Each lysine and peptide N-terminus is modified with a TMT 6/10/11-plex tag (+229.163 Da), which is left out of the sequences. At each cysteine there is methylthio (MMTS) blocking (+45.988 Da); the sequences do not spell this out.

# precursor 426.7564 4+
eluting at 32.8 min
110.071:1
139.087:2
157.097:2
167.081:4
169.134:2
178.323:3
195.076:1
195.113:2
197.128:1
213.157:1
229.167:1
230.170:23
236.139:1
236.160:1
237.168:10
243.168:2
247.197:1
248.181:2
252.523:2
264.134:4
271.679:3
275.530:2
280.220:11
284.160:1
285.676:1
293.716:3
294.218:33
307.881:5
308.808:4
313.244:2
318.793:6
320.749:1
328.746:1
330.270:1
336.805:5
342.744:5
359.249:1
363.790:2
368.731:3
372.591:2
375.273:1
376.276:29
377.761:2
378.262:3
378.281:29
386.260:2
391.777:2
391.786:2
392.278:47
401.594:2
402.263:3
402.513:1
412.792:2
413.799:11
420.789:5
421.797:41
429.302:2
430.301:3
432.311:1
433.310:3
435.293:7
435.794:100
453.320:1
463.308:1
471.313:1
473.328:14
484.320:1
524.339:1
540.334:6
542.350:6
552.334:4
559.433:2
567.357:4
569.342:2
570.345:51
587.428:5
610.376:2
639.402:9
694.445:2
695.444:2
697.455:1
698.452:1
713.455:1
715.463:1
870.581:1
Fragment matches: 376.276 is y1, 473.328 is y2, 237.168 is y2^2, 587.428 is b1, 294.218 is b1^2, 342.744 is b2^2, 392.278 is b3^2, 870.581 is b4, 435.794 is b4^2, 484.320 is b5^2, 359.249 is y1-17, 542.350 is y3-98, 271.679 is y3-98^2, 639.402 is y4-98, 368.731 is y5-98^2, 567.357 is b7-98^2, 559.433 is a1, 402.263 is prec-98^4, 169.134 is int(PV-28), 195.113 is int(PP), 197.128 is int(PV), 284.160 is int(PVS), 230.170 is whole tag, 402.513 is prec-98^4 13C
Peptide call: KPVSPPS(ph)PK
Chance of being right: 99%
Other possibilities: none found
Chemical formula: C67[13C]12H134N14[15N]3O21P
Theoretical neutral mass: 1702.9991 Da
Precursor mass error: -1.6 ppm
Explained intensity: 53%
Bonds covered: 7 of 8
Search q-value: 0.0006
From protein: FH1/FH2 domain-containing protein 1 (Fhod1, Q6P9Q4)
Precursor neutral mass: 1702.996 Da
Order not fixed by the main ion series: P6-S7

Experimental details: The sample was prepared from Mus musculus. Peptides were generated by digestion with trypsin. Acquisition was done on Orbitrap Fusion Lumos.